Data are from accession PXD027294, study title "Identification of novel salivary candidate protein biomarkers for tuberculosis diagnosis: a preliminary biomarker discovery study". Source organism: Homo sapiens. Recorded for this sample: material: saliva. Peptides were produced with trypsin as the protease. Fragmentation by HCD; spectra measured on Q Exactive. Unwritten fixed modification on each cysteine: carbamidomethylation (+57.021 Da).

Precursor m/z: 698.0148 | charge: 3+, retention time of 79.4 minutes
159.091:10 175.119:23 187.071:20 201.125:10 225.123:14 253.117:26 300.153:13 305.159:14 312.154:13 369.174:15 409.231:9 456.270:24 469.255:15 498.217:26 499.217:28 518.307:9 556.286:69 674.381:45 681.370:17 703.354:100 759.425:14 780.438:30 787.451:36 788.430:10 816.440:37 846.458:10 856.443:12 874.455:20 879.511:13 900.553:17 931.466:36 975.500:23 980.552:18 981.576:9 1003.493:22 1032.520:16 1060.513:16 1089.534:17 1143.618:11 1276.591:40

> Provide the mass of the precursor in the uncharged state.
M = (m/z − 1.00728) × 3 = 2091.023 Da.

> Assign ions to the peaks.
175.119 is y1; 469.255 is y3; 556.286 is y4; 703.354 is y5; 816.440 is y6; 931.466 is y7; 1032.520 is y8; 1089.534 is y9; 456.270 is b3; 874.455 is b7; 1003.493 is b8; 1060.513 is b9; 1276.591 is b11; 305.159 is y2-NH3; 856.443 is b7-H2O; 846.458 is a7; 975.500 is a8; 187.071 is internal-EG; 159.091 is imm(W)

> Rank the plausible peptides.
IWRPSFSEGTDLFSFFR
Confidence: very high